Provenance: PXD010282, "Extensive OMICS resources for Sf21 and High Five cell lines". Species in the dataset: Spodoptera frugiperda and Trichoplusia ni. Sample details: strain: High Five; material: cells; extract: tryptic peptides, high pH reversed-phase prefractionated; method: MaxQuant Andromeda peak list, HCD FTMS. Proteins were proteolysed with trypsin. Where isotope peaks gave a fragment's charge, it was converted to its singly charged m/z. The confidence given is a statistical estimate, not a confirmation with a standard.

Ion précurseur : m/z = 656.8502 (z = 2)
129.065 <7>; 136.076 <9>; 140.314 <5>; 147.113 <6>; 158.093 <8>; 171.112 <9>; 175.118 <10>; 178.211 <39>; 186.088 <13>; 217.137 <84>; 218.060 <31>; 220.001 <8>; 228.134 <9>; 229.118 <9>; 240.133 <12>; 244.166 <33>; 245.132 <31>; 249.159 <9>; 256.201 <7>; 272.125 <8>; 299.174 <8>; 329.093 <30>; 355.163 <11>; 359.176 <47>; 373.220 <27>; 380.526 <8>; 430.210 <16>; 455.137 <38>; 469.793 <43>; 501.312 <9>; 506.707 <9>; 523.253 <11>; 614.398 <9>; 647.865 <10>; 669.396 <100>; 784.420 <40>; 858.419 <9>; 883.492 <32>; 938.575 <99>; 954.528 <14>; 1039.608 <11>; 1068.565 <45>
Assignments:
  147.11 y1+
  158.09 internal NA-CO
  171.11 internal AV
  186.09 internal NA
  217.14 a2+
  228.13 internal LN
  240.13 internal PAA
  244.17 y2+
  245.13 b2+
  299.17 internal LNA
  355.16 internal DPAA
  359.18 b3+
  430.21 b4+
  501.31 y5+
  669.40 y7+
  784.42 y8+
  883.49 y9+
  954.53 y10+
  1068.57 y11+
Potential peptides:
* MLNAVDPAASVPK [0.99]
Modified residues: none | Formula: C57H97N15O18S | Theoretical neutral mass: 1311.6857 Da | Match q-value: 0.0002 | Source protein: HEAT repeat-containing protein 1 (LOC113501109, A0A7E5WB88) | Residues: 1118-1130